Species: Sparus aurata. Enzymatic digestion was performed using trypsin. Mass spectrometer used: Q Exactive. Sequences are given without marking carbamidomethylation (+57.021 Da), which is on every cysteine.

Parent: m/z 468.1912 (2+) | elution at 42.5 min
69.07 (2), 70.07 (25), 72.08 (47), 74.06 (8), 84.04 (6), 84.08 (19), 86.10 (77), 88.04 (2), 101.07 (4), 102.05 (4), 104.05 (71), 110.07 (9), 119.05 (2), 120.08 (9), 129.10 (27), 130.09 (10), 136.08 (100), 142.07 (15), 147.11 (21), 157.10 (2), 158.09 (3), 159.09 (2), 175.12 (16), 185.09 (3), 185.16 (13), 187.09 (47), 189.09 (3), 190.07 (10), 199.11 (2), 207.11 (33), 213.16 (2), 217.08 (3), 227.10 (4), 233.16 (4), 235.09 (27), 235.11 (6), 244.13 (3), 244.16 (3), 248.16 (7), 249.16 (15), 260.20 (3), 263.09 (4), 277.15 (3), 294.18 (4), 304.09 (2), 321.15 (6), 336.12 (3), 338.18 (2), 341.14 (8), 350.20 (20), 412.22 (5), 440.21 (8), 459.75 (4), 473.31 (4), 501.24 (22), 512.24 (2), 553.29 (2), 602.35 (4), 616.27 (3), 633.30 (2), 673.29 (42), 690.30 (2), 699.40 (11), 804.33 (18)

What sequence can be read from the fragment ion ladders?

Precursor m/z = 468.1912, charge = 2+, neutral mass = 934.368 Da.

From a start of water plus a proton (19.018), the y ions read from the C-terminal end:
y1 175.12: +156.10 = R
y2 338.18: +163.06 = Y
y3 501.24: +163.06 = Y
y4 616.27: +115.03 = D
y5 673.29: +57.02 = G
y6 804.33: +131.04 = M
End of the y ladder to MH+: 131.05 = M

Spectrum assigned to MMGDYYR (calc. 934.368 Da).

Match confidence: confident
Interpreted peaks: immonium Y (136.08) | immonium M (104.05) | y5 (673.29) | a2 (235.09) | y3 (501.24) | y6 (804.33) | y1 (175.12) | y2-NH3 (321.15) | b2 (263.09) | y4 (616.27) | int GDY (336.12) | y1-NH3 (158.09) | immonium D (88.04) | y2 (338.18) | int MGD (304.09)